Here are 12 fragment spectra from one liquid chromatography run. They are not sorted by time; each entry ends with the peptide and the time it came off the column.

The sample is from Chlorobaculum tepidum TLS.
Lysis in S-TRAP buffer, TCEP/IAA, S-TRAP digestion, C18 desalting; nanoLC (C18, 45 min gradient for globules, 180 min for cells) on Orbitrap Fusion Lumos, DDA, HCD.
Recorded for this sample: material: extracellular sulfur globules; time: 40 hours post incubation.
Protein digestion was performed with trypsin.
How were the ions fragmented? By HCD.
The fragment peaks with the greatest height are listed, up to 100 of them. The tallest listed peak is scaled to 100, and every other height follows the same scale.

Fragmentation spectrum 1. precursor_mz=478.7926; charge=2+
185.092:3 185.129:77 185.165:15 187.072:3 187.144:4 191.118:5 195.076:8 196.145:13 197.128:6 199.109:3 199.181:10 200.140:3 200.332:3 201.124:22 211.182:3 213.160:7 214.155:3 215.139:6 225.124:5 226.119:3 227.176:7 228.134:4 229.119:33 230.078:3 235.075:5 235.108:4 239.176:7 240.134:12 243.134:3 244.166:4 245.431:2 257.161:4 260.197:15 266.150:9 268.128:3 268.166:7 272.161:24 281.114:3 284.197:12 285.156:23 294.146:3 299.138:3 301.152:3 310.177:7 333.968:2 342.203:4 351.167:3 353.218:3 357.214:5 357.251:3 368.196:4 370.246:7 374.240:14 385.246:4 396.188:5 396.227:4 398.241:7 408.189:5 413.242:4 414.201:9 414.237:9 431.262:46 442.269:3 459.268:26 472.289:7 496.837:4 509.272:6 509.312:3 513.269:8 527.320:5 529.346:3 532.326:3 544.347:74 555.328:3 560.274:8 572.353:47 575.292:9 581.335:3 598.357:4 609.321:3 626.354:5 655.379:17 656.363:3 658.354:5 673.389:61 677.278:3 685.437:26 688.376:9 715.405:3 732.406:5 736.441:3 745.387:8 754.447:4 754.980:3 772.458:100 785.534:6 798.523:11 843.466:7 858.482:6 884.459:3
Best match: AIVEIGNLK, probability 99%
Fragment annotation: y2 = 260.197; y3 = 374.240; y4 = 431.262; y5 = 544.347; y6 = 673.389; y7 = 772.458; b2 = 185.129; b3 = 284.197; b4 = 413.242; y3-NH3 = 357.214; y4-NH3 = 414.237; y5-NH3 = 527.320; y6-H2O = 655.379; y6-NH3 = 656.363; y7-H2O = 754.447; IV-CO internal = 185.165; NL-CO internal = 200.140; VE-CO internal = 201.124; IV internal = 213.160; EI-CO internal = 215.139; EI-H2O internal = 225.124; NL internal = 228.134; VE internal = 229.119; EI internal = 243.134; IGN internal = 285.156; IVE internal = 342.203; IGNL internal = 398.241; EIGN internal = 414.201
Probably mixed in: SALILGQVR, 2+, precursor 478.80. Ions: b3 = 272.161; b4 = 385.246; y4 = 459.268; y5 = 572.353; y6 = 685.437; y7 = 798.523
Elution time: 38.2 minutes

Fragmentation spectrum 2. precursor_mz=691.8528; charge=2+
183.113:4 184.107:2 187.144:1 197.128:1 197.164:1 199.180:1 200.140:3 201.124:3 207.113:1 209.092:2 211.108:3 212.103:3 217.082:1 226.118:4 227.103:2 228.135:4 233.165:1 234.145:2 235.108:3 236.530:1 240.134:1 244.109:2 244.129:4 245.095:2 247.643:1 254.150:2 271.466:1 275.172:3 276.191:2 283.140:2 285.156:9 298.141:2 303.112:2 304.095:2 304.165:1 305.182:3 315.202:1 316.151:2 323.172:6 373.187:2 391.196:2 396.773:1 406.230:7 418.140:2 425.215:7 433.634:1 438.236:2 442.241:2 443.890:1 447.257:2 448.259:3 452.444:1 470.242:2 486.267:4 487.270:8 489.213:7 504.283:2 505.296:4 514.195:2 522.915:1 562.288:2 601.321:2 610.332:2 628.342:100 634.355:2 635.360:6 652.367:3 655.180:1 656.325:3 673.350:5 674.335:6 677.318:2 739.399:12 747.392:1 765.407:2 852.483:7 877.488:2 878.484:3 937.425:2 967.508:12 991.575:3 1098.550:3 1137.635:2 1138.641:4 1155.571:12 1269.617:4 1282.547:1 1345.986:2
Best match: INGMDISFVTSAK, probability 99%
Fragment annotation: y3 = 305.182; y4 = 406.230; y5 = 505.296; y6 = 652.367; y7 = 739.399; y8 = 852.483; y9 = 967.508; y10 = 1098.550; y11 = 1155.571; y12 = 1269.617; b2 = 228.135; b3 = 285.156; y2-NH3 = 201.124; y6-H2O = 634.355; b2-NH3 = 211.108; b5-NH3 = 514.195; a2 = 200.140; DIS-H2O internal = 298.141; NGM internal = 303.112; GMD internal = 304.095; DIS internal = 316.151; NGMD internal = 418.140; ISFV internal = 447.257
Elution time: 42.3 minutes

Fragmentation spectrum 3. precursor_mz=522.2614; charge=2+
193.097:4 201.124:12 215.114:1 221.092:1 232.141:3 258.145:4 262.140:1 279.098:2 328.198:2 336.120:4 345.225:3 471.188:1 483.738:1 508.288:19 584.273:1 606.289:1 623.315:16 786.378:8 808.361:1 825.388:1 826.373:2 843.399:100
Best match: SIGYDYLGR, probability 99%
Fragment annotation: y2 = 232.141; y3 = 345.225; y4 = 508.288; y5 = 623.315; y6 = 786.378; y7 = 843.399; b2 = 201.124; b3 = 258.145; y2-NH3 = 215.114; y3-NH3 = 328.198; y5-NH3 = 606.289; y7-H2O = 825.388; y7-NH3 = 826.373; GY-CO internal = 193.097; GY internal = 221.092; YD internal = 279.098; GYD internal = 336.120
Elution time: 35.9 minutes

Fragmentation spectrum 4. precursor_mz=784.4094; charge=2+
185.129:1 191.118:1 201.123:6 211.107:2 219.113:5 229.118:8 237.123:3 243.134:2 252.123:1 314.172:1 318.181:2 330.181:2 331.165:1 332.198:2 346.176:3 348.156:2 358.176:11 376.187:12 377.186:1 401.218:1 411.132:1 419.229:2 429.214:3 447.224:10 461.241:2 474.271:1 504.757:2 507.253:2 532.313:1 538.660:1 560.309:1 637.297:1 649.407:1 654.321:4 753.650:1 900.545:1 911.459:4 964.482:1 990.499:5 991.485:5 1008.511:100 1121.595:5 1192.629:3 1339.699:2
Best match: EVFAIPGSIFSGTSR, probability 99%
Fragment annotation: y5 = 507.253; y6 = 654.321; y9 = 911.459; y10 = 1008.511; y10++ = 504.757; y11 = 1121.595; y12 = 1192.629; y13 = 1339.699; b2 = 229.118; b3 = 376.187; b4 = 447.224; b5 = 560.309; y3-NH3 = 346.176; y6-NH3 = 637.297; y10-H2O = 990.499; y10-NH3 = 991.485; b2-H2O = 211.107; b3-H2O = 358.176; b4-H2O = 429.214; a2 = 201.123; a4 = 419.229; a5 = 532.313; AI internal = 185.129; FA-CO internal = 191.118; FA internal = 219.113; VFA internal = 318.181; FAI internal = 332.198
Elution time: 48.3 minutes

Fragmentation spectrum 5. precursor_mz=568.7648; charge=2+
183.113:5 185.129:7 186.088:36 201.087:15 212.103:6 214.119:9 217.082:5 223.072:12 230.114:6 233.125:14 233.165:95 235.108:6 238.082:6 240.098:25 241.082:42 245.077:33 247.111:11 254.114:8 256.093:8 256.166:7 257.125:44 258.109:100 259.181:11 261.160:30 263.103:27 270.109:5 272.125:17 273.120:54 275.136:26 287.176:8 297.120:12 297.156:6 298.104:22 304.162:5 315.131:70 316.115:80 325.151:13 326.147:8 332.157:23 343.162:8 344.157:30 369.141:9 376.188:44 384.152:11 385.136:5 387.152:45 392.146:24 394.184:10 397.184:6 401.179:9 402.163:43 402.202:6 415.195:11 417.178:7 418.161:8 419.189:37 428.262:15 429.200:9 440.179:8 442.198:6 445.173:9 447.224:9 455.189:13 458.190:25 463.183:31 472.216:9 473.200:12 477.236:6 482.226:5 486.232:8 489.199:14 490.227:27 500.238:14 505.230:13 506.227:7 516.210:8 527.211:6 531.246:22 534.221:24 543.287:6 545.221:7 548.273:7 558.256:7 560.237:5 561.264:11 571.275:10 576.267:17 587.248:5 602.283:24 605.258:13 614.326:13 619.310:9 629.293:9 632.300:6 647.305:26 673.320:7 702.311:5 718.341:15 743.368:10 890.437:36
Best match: LFDEAAASGQQ, probability 99%
Fragment annotation: y2 = 275.136; y3 = 332.157; y4 = 419.189; y5 = 490.227; y6 = 561.264; y7 = 632.300; b2 = 261.160; b3 = 376.188; b4 = 505.230; b5 = 576.267; b6 = 647.305; b7 = 718.341; y2-H2O = 257.125; y2-NH3 = 258.109; y3-NH3 = 315.131; y4-H2O = 401.179; y4-NH3 = 402.163; y5-H2O = 472.216; y5-NH3 = 473.200; b5-H2O = 558.256; b6-H2O = 629.293; a2 = 233.165; a4 = 477.236; a5 = 548.273; a6 = 619.310; AAS-H2O internal = 212.103; AAA internal = 214.119; AAS internal = 230.114; EAA-H2O internal = 254.114; EAA internal = 272.125; SGQ internal = 273.120; DEA-H2O internal = 298.104; DEA internal = 316.115; EAAA internal = 343.162; ASGQ internal = 344.157; DEAA internal = 387.152; FDE internal = 392.146; FDEA internal = 463.183
Probably mixed in: VM[Oxidation]FEADGVPR, 2+, precursor 568.77. Ions: b2 = 247.111; y4 = 428.262; y5 = 543.287; y6 = 614.326; y7 = 743.368; y8 = 890.437
Elution time: 33.3 minutes

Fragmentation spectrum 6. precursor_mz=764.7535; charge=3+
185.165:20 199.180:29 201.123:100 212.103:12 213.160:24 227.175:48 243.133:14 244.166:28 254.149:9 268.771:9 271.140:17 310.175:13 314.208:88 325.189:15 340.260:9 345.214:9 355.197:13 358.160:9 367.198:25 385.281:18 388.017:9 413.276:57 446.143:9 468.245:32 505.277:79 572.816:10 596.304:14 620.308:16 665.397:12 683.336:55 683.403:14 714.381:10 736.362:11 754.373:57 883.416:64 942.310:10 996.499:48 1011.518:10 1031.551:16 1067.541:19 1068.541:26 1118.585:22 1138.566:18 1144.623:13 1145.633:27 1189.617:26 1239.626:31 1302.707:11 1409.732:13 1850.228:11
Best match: TVLVVGGGVTGLTAALEASQTGYK, probability 99%
Fragment annotation: y2 = 310.175; y3 = 367.198; y4 = 468.245; y5 = 596.304; y6 = 683.336; y7 = 754.373; y8 = 883.416; y9 = 996.499; y10 = 1067.541; y11 = 1138.566; y12 = 1239.626; y12++ = 620.308; y14 = 1409.732; b2 = 201.123; b3 = 314.208; b4 = 413.276; b8 = 683.403; y7-H2O = 736.362; b8-H2O = 665.397; a4 = 385.281; VL-CO internal = 185.165; VL internal = 213.160; LE internal = 243.133; VGGG internal = 271.140
Elution time: 49.4 minutes

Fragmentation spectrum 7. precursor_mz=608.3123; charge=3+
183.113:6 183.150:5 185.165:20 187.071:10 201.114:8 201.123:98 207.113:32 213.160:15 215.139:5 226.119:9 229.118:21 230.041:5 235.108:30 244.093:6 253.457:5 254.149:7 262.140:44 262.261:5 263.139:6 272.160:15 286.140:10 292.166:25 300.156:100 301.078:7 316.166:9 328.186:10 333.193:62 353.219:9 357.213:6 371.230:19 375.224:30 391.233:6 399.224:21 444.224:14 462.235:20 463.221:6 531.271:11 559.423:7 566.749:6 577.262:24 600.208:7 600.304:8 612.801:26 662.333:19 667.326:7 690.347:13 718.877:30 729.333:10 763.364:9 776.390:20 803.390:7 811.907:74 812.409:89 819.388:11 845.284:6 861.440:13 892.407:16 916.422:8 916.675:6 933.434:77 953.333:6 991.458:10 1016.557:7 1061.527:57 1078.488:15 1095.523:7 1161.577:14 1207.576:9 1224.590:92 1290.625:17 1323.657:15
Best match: TVADLVYKNELDEWK, probability 99%
Fragment annotation: y2 = 333.193; y3 = 462.235; y4 = 577.262; y5 = 690.347; y6 = 819.388; y7 = 933.434; y8 = 1061.527; y8++ = 531.271; y9 = 1224.590; y9++ = 612.801; y10 = 1323.657; y10++ = 662.333; y11++ = 718.877; y12++ = 776.390; y13++ = 811.907; y14++ = 861.440; b2 = 201.123; b3 = 272.160; y2-NH3 = 316.166; y3-H2O = 444.224; y13-NH3++ = 803.390; b2-H2O = 183.113; b3-H2O = 254.149; LV-CO internal = 185.165; AD internal = 187.071; LV internal = 213.160; DL internal = 229.118; NE internal = 244.093; VY internal = 263.139; VAD internal = 286.140; YK internal = 292.166; ADL internal = 300.156; DLV internal = 328.186; VYK internal = 391.233; VADL internal = 399.224; y13++ 13C = 812.409
Elution time: 42.4 minutes

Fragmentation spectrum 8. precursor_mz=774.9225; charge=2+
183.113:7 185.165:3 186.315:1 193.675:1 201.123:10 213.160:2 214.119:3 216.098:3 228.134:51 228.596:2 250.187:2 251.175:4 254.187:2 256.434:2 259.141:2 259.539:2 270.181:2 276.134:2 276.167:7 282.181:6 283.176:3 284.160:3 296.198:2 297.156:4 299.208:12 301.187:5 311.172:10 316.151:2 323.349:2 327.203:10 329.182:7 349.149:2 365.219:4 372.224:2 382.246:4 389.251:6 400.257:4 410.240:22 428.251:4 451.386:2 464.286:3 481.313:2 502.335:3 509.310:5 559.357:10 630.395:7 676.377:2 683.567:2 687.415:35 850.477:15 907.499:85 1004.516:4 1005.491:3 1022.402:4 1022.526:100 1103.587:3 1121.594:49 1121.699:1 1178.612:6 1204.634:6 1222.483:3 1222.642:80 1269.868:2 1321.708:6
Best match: GGLVTVDGYGAGIITR, probability 99%
Fragment annotation: y2 = 276.167; y3 = 389.251; y4 = 502.335; y5 = 559.357; y6 = 630.395; y7 = 687.415; y8 = 850.477; y9 = 907.499; y10 = 1022.526; y11 = 1121.594; y12 = 1222.642; y13 = 1321.708; b3 = 228.134; b4 = 327.203; b5 = 428.251; y2-NH3 = 259.141; y3-NH3 = 372.224; y10-H2O = 1004.516; y10-NH3 = 1005.491; y11-H2O = 1103.587; y12-H2O = 1204.634; b5-H2O = 410.240; b6-H2O = 509.310; a4 = 299.208; a5 = 400.257; VT-H2O internal = 183.113; LV-CO internal = 185.165; VT internal = 201.123; LV internal = 213.160; GLV internal = 270.181; TVD internal = 316.151; GYGA internal = 349.149
Elution time: 42.3 minutes

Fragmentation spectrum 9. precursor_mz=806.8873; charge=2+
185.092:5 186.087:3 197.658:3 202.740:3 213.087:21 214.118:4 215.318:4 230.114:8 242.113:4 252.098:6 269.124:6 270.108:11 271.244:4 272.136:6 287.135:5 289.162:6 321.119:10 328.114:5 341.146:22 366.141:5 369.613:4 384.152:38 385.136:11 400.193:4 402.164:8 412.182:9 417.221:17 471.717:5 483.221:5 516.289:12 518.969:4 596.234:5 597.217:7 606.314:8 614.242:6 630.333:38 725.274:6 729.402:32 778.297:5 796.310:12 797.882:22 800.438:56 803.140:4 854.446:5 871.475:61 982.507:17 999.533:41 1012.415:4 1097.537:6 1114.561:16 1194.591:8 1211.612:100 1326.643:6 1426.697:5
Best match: QGTDPDQAAVNVQNR, probability 99%
Fragment annotation: y2 = 289.162; y3 = 417.221; y4 = 516.289; y5 = 630.333; y6 = 729.402; y7 = 800.438; y8 = 871.475; y9 = 999.533; y10 = 1114.561; y11 = 1211.612; y11++ = 606.314; y12 = 1326.643; b2 = 186.087; b3 = 287.135; b4 = 402.164; b6 = 614.242; y2-NH3 = 272.136; y3-NH3 = 400.193; y8-NH3 = 854.446; y9-NH3 = 982.507; y10-NH3 = 1097.537; y11-NH3 = 1194.591; b3-H2O = 269.124; b3-NH3 = 270.108; b4-H2O = 384.152; b4-NH3 = 385.136; b6-H2O = 596.234; b6-NH3 = 597.217; b7-NH3 = 725.274; b8-NH3 = 796.310; parent-H2O++ = 797.882; DP-CO internal = 185.092; DP internal = 213.087; VN internal = 214.118; DPD internal = 328.114; PDQ internal = 341.146; PDQA internal = 412.182; PDQAA internal = 483.221
Elution time: 27.1 minutes

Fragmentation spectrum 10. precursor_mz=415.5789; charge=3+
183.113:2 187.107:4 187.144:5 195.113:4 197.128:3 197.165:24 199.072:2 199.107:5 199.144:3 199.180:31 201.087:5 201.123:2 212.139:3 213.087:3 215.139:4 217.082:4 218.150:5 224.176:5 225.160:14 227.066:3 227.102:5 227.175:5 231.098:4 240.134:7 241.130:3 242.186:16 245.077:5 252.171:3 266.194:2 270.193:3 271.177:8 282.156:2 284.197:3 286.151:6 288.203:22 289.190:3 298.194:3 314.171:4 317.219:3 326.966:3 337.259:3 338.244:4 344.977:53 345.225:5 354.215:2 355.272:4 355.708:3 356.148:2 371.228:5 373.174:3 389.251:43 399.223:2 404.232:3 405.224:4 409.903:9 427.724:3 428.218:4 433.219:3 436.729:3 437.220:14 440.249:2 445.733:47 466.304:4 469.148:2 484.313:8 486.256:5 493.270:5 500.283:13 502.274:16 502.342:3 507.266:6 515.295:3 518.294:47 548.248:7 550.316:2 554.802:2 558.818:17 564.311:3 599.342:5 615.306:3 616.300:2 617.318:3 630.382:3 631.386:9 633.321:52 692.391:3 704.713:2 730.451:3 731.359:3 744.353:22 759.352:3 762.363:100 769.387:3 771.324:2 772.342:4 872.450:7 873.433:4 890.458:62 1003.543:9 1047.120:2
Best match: KLLKEDETLR, probability 99%
Fragment annotation: y2 = 288.203; y3 = 389.251; y4 = 518.294; y5 = 633.321; y6 = 762.363; y7 = 890.458; y7++ = 445.733; y8 = 1003.543; y8++ = 502.274; y9++ = 558.818; b2 = 242.186; b3 = 355.272; y2-H2O = 270.193; y2-NH3 = 271.177; y4-H2O = 500.283; y5-H2O = 615.306; y5-NH3 = 616.300; y6-H2O = 744.353; y6-NH3++ = 373.174; y7-H2O = 872.450; y7-NH3 = 873.433; y7-H2O++ = 436.729; y7-NH3++ = 437.220; y8-H2O++ = 493.270; b2-H2O = 224.176; b2-NH3 = 225.160; b3-H2O = 337.259; b3-NH3 = 338.244; b5-NH3++ = 298.194; b6-NH3++ = 355.708; parent-NH3+++ = 409.903; TL-CO internal = 187.144; TL-H2O internal = 197.128; LL-CO internal = 199.180; ET-H2O internal = 213.087; TL internal = 215.139; ED-CO internal = 217.082; ED-H2O internal = 227.066; LL internal = 227.175; ET internal = 231.098; ED internal = 245.077; LKE internal = 371.228; LLKE internal = 484.313; LKED internal = 486.256
Elution time: 30.4 minutes

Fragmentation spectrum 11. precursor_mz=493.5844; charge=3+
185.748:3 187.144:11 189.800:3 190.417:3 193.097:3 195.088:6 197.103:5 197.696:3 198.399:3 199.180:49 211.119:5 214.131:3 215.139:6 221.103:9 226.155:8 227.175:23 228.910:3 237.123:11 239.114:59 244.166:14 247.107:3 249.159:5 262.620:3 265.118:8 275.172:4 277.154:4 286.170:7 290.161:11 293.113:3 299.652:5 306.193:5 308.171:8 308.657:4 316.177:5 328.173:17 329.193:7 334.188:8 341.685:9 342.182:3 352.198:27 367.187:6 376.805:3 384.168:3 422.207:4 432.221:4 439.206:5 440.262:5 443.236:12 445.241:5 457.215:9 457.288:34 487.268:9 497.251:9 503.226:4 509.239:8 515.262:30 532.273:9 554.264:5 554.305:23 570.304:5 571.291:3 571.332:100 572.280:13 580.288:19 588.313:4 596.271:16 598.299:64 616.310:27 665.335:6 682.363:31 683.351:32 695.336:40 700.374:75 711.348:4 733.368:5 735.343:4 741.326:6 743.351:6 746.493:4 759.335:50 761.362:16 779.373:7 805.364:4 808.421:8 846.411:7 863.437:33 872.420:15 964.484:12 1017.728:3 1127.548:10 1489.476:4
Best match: HTIYTYENGRPK, probability 99%
Fragment annotation: y2 = 244.166; y4 = 457.288; y5 = 571.332; y5++ = 286.170; y6 = 700.374; y7 = 863.437; y7++ = 432.221; y8 = 964.484; y9 = 1127.548; b2 = 239.114; b3 = 352.198; b4 = 515.262; b5 = 616.310; b5++ = 308.657; b6 = 779.373; y2-H2O = 226.155; y4-NH3 = 440.262; y5-NH3 = 554.305; y6-H2O = 682.363; y6-NH3 = 683.351; y6-H2O++ = 341.685; y7-NH3 = 846.411; b2-H2O = 221.103; b3-H2O = 334.188; b4-H2O = 497.251; b5-H2O = 598.299; b5-H2O++ = 299.652; b6-H2O = 761.362; a2 = 211.119; a4 = 487.268; a5 = 588.313; TI-CO internal = 187.144; GR internal = 214.131; TI internal = 215.139; YT-CO internal = 237.123; YT-H2O internal = 247.107; IY-CO internal = 249.159; YT internal = 265.118; IY internal = 277.154; YE internal = 293.113; NGR internal = 328.173; ENGR internal = 457.215
Probably mixed in: ILYSSM[Oxidation]QK, 2+, precursor 493.25. Ions: b2 = 227.175; y2 = 275.172; y3 = 422.207; y4 = 509.239; y5 = 596.271; y6 = 759.335; y7 = 872.420
Elution time: 26.6 minutes

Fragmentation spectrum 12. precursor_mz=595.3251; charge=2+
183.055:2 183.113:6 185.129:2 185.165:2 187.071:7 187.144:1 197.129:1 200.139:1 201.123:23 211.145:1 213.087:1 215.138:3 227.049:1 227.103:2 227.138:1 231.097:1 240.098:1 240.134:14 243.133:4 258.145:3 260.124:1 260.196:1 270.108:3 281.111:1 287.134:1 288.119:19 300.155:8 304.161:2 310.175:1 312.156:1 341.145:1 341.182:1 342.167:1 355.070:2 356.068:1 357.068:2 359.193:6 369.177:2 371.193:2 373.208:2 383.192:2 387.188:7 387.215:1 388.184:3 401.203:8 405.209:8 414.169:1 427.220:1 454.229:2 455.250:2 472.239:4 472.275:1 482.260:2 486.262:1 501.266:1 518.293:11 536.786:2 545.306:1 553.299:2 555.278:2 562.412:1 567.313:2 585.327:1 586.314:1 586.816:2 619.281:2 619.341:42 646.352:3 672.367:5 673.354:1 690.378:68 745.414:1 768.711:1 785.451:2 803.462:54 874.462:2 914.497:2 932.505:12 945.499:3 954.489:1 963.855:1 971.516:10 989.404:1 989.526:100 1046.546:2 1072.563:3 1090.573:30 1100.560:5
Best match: VTGELATLTER, probability 99%
Fragment annotation: y2 = 304.161; y3 = 405.209; y4 = 518.293; y5 = 619.341; y5++ = 310.175; y6 = 690.378; y7 = 803.462; y8 = 932.505; y9 = 989.526; y10 = 1090.573; b2 = 201.123; b3 = 258.145; b4 = 387.188; y2-NH3 = 287.134; y3-NH3 = 388.184; y4-NH3 = 501.266; y6-NH3 = 673.354; y8-H2O = 914.497; y9-H2O = 971.516; y9-H2O++ = 486.262; y10-H2O = 1072.563; y10-H2O++ = 536.786; b2-H2O = 183.113; b3-H2O = 240.134; b4-H2O = 369.177; b5-H2O = 482.260; b6-H2O = 553.299; a4 = 359.193; parent-H2O++ = 586.314; parent-NH3++ = 586.816; LA internal = 185.129; GE internal = 187.071; TL-CO internal = 187.144; TL-H2O internal = 197.129; TE-H2O internal = 213.087; TL internal = 215.138; TE internal = 231.097; EL internal = 243.133; TGE-H2O internal = 270.108; TGE internal = 288.119; GEL internal = 300.155; GELA internal = 371.193; TGEL internal = 401.203
Elution time: 35.6 minutes